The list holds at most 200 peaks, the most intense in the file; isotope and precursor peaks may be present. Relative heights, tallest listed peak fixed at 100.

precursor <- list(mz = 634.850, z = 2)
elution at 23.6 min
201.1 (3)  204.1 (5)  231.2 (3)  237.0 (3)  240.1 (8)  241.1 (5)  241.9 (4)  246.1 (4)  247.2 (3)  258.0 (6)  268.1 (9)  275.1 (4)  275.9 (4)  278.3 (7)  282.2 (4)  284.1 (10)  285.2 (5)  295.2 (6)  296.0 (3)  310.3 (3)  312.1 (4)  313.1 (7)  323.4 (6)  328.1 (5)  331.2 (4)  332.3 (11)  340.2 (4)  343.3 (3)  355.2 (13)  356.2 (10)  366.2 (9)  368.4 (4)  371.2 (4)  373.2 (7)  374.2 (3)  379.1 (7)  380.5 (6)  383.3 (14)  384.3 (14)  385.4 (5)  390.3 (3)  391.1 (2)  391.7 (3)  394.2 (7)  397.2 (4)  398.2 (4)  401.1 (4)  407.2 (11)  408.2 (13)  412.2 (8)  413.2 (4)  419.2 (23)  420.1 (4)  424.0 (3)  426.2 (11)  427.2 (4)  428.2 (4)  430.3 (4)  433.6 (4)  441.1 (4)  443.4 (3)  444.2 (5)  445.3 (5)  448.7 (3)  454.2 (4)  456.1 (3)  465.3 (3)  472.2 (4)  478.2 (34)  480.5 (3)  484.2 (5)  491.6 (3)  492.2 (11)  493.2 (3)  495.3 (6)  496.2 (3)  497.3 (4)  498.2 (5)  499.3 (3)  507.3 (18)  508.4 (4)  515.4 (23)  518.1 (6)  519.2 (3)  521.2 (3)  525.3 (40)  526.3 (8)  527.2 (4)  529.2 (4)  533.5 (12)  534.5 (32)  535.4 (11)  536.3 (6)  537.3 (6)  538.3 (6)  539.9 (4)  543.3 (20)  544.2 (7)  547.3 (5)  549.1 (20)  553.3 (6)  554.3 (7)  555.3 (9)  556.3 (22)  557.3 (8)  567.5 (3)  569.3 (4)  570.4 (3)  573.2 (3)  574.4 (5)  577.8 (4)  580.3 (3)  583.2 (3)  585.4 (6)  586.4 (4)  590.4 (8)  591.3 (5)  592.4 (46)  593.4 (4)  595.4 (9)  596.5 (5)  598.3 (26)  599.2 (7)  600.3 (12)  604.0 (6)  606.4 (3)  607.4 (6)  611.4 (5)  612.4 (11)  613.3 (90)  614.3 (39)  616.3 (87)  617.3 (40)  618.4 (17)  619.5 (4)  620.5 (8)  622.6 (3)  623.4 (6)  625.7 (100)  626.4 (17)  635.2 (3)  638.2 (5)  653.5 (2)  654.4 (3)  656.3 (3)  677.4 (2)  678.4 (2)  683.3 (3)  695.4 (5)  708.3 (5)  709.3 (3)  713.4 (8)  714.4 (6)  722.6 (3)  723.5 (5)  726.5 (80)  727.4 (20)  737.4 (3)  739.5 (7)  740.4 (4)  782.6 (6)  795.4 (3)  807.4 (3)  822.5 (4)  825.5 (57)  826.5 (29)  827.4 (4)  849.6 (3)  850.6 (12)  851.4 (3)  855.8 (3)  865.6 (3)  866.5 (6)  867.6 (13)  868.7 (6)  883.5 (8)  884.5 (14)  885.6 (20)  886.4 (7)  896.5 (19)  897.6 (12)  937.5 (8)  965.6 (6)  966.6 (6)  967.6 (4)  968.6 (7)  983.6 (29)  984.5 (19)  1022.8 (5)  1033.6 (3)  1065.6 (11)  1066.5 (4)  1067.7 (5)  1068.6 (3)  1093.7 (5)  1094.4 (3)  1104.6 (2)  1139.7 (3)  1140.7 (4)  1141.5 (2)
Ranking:
  ATISAVIGHSGAGK (confidence 0.99)
PTMs: none
Chemical formula: C54H93N17O18
Theoretical neutral mass: 1267.6884 Da
Share of listed intensity explained: 41%
Cleavages seen: 10 of 13
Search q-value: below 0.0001
Protein: ABC transporter ATP-binding protein (H641_06268, U1GDH0)
Protein positions: 38-51
Observed mass: 1267.685 Da
Stretches of unproven order: A1-T2, G11-A12, G13-K14
Fragment matches:
625.7 → parent-H2O 2+
613.3 → y7
726.5 → y8
825.5 → y9
525.3 → b6-H2O
614.3 → y7 M+1
826.5 → y9 M+1
983.6 → y11
419.2 → y5
515.4 → a6
556.3 → y6
543.3 → b6
727.4 → y8 M+1
549.1 → y12 2+
896.5 → y10
984.5 → y11 M+1
355.2 → b4-H2O
533.5 → b12 2+
850.6 → b9
897.6 → y10 M+1
1065.6 → b12
332.3 → y4
426.2 → b5-H2O
268.1 → b3-H2O
557.3 → y6 M+1
713.4 → b8
526.3 → b6-H2O M+1
544.2 → b6 M+1
373.2 → b4
965.6 → y11-H2O
204.1 → y2
695.4 → b8-H2O
1066.5 → b12 M+1
420.1 → y5 M+1
1104.6 → b13-H2O

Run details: The biological source of the sample is Cutibacterium granulosum DSM 20700. Proteins were digested with trypsin. Acquisition details: instrument Orbitrap Fusion Lumos, fragmentation CID. MS2 resolution: low (0.5 m/z tolerance).